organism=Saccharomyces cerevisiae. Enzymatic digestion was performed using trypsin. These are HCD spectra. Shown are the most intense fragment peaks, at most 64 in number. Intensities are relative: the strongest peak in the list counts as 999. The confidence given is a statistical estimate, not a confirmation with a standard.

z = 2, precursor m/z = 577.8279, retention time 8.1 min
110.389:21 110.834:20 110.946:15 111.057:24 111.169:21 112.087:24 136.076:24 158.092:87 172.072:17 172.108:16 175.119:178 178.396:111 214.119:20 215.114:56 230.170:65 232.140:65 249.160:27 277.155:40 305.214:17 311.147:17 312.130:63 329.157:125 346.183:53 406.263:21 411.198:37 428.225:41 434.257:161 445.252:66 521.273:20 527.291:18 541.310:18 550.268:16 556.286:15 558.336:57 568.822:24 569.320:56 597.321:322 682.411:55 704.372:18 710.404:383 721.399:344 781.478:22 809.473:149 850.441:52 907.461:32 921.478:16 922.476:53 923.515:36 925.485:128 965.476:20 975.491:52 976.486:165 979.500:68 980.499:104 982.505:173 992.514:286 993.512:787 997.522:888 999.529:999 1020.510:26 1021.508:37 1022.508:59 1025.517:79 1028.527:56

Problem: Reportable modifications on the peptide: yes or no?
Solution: Yes. Modification(s): a TMTpro tag on the N-terminus.

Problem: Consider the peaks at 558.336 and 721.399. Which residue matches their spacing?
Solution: That is a gap of 163.063, so it matches tyrosine (Y) (residue mass 163.063).

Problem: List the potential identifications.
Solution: [TMTpro]-EYIVNGR (99%)

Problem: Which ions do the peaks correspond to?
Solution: imm R-NH3 112.087 | imm Y 136.076 | y1-NH3 158.092 | y1 175.119 | y2-NH3 215.114 | y2 232.140 | cleaved tag 305.214 | y3-NH3 329.157 | y3 346.183 | a1 406.263 | y4-NH3 428.225 | b1 434.257 | y4 445.252 | y5-NH3 541.310 | y5 558.336 | p-H2O²⁺ 568.822 | p-NH3²⁺ 569.320 | b2 597.321 | a3 682.411 | y6-NH3 704.372 | b3 710.404 | y6 721.399 | a4 781.478 | b4 809.473 | b5 923.515

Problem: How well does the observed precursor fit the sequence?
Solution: The calculated m/z equals 577.8281; accordingly, the error equals -0.3 ppm.

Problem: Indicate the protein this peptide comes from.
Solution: Large ribosomal subunit protein mL41 (MRPL27, P36526), residues 124 to 130.